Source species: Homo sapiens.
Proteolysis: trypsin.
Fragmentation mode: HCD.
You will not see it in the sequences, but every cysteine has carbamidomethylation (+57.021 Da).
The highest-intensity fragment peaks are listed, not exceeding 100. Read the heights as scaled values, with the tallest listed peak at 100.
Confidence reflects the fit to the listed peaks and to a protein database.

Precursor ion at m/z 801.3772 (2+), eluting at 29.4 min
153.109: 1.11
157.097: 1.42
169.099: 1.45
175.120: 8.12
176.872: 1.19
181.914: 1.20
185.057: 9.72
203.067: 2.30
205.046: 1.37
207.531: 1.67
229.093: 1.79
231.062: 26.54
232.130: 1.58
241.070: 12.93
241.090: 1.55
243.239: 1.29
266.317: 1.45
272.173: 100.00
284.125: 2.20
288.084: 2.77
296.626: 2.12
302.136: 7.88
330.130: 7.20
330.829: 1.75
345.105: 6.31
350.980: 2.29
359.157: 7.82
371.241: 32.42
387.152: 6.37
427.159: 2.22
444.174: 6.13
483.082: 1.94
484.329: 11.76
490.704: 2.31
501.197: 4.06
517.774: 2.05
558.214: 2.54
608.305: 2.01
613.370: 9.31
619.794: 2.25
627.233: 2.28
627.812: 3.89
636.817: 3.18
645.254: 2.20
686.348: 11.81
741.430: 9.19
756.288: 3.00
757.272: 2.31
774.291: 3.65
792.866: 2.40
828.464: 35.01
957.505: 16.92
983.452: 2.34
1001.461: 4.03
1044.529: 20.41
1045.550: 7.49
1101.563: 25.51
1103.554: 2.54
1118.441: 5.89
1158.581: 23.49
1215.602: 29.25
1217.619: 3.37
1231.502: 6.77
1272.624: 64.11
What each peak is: 175.120 = y(1), 272.173 = y(2), 371.241 = y(3), 484.329 = y(4), 613.370 = y(5), 741.430 = y(6), 828.464 = y(7), 957.505 = y(8), 1044.529 = y(9), 1101.563 = y(10), 1158.581 = y(11), 1215.602 = y(12), 608.305 = y(12) 2+, 1272.624 = y(13), 636.817 = y(13) 2+, 686.348 = y(14) 2+, 231.062 = b(2), 330.130 = b(3), 387.152 = b(4), 444.174 = b(5), 501.197 = b(6), 558.214 = b(7), 645.254 = b(8), 774.291 = b(9), 1231.502 = b(13), 627.812 = y(13)-H2O 2+, 627.233 = b(8)-H2O, 756.288 = b(9)-H2O, 757.272 = b(9)-NH3, 203.067 = a(2), 302.136 = a(3), 359.157 = a(4), 792.866 = parent-NH3 2+, 157.097 = int(VG), 229.093 = int(GGGG)
Best candidate: N(+0.98)DVGGGGSESQELVPR
P(correct): 0.99
Other possibilities: none
Mods: deamidation on N1 | Monoisotopic mass: 1600.7329 Da | Precursor mass error: +4.3 ppm | Protein match: Smad nuclear-interacting protein 1 (SNIP1, Q8TAD8) | Protein positions: 193-208 | Measured neutral mass: 1600.740 Da